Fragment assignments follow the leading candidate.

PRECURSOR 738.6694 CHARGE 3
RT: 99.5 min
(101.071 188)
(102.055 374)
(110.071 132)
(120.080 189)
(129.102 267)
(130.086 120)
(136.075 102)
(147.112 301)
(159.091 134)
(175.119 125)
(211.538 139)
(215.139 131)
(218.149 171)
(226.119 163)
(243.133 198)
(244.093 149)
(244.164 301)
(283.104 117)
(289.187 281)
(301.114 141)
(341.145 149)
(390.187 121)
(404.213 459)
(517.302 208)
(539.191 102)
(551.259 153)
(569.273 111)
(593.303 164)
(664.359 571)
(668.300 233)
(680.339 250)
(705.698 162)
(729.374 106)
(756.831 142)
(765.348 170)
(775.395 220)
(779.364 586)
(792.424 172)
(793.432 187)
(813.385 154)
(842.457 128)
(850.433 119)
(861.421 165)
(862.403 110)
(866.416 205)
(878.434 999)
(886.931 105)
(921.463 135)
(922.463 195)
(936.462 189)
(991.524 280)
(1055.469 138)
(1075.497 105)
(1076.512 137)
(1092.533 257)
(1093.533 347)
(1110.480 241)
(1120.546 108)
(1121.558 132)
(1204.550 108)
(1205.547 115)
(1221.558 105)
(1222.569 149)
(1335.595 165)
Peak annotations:
175.119 y1 +R
593.303 y5
680.339 y6 +S
866.416 y7 +W
1110.480 y9 +DE
1335.595 y11 +PQ
668.300 y11 2+
539.191 b4
1055.469 y17-NH3 2+
101.071 imm Q
102.055 imm E
136.075 imm Y
159.091 imm W
Assignment: SC(+57.02)QYLQVPQDEWSGYTPR, 0.90
Elemental formula: C97H140N26O32S; Calculated mass: 2212.9848 Da; Error: +0.7 ppm; Explained intensity: 19%; Bond coverage: 7 of 17; Source protein: Disks large-associated protein 1 (Dlgap1, Q9D415); Protein positions: 320-337; Organism: Mus musculus; Neutral mass: 2212.986 Da; Stretches of unproven order: S1-Y4, L5-V7, P8-Q9, D10-E11, G14-P17

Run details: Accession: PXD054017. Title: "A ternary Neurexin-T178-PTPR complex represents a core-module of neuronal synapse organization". Species listed for the study: Mus musculus and Rattus norvegicus. Conditions of this sample: material: brain membrane fraction; treatment: none (input membranes); method: Q Exactive HF-X, HCD top25. Proteins were cut into peptides with trypsin. Peptide fragmentation: HCD.